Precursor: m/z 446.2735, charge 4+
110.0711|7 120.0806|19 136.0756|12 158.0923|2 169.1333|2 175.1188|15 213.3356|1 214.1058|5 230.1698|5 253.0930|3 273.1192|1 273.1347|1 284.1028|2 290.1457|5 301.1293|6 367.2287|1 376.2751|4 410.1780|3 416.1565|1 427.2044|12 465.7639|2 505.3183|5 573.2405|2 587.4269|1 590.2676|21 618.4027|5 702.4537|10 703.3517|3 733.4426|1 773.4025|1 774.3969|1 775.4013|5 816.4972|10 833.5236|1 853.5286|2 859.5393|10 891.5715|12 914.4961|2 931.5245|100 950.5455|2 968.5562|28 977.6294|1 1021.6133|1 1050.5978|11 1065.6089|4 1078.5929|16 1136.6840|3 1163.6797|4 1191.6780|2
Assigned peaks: 376.2751 = y1, 505.3183 = y2, 618.4027 = y3, 367.2287 = b1, 853.5286 = b3, 968.5562 = b4, 1065.6089 = b5, 950.5455 = b4-H2O, 110.0711 = imm H, 230.1698 = cleaved tag
Proposed peptide: (+229.16)-HEK(+229.16)DPVLEK(+229.16) - secure
Formula: C72[13C]12H139N16[15N]3O22 | Error: -0.4 ppm | Share of listed intensity explained: 17% | Bonds covered: 7 of 8 | Protein match: Envoplakin (EVPL, Q92817) | Position in protein: 1320-1328 | Organism: Homo sapiens | Neutral mass: 1781.065 Da | Order not shown by the fragments: E2-K3

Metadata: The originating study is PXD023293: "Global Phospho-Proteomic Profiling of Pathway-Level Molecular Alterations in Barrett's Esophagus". The biological material was derived from Homo sapiens. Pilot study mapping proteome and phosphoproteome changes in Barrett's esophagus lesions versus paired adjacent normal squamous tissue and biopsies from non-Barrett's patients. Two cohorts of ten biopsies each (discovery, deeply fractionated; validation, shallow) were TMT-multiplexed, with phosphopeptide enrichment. Experimental condition: material: esophageal biopsy; multiplexed: Barrett's esophagus, paired adjacent normal and non-Barrett's control biopsies. Digestion: trypsin. The measurements were made on Q Exactive HF-X. Multiply charged fragments may be listed at their singly charged m/z, since the data were charge-deconvoluted.